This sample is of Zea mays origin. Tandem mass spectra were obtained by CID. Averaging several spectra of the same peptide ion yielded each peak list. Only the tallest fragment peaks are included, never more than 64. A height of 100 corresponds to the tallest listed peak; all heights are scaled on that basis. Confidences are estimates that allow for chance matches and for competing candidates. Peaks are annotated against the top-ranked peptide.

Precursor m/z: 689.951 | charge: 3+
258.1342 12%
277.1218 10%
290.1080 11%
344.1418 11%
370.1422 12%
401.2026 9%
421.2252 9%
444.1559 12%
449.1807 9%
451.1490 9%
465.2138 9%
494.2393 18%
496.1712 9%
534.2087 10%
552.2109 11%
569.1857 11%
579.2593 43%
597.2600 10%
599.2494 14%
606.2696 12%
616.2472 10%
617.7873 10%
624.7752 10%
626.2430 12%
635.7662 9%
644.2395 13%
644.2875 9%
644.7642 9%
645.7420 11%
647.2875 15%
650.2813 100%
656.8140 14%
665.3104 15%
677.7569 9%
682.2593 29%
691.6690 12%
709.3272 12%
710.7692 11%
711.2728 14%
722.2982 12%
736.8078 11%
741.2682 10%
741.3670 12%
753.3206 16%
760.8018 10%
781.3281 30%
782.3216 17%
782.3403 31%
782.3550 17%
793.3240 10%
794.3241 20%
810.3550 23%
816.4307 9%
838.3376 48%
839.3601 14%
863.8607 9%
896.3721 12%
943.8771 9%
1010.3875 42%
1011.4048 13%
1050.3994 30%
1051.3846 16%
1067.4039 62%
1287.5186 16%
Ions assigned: {"y6": 650.2813, "y10": 1067.4039, "b8": 838.3376, "y5": 579.2593, "y9": 1010.3875, "b7 iso1": 782.3403, "b7": 781.3281, "y10-NH3": 1050.3994, "b6": 682.2593, "a8": 810.3550, "b7 iso1": 782.3216, "b12": 1287.5186, "y9 iso1": 1011.4048, "y12²⁺": 644.2395, "y2-NH3": 258.1342, "y14²⁺": 722.2982, "y10²⁺": 534.2087, "y18-H2O²⁺": 943.8771, "y17-H2O²⁺": 863.8607, "y4-H2O": 401.2026}
Proposed peptides:
1. YC[+57.0215]GMLGVGYGDNMAC[+57.0215]GSQK [99%]
Mods: carbamidomethylation on C2 and carbamidomethylation on C15 | Residues whose order the peaks leave open: Y1-L5, D11-N12, C15-K19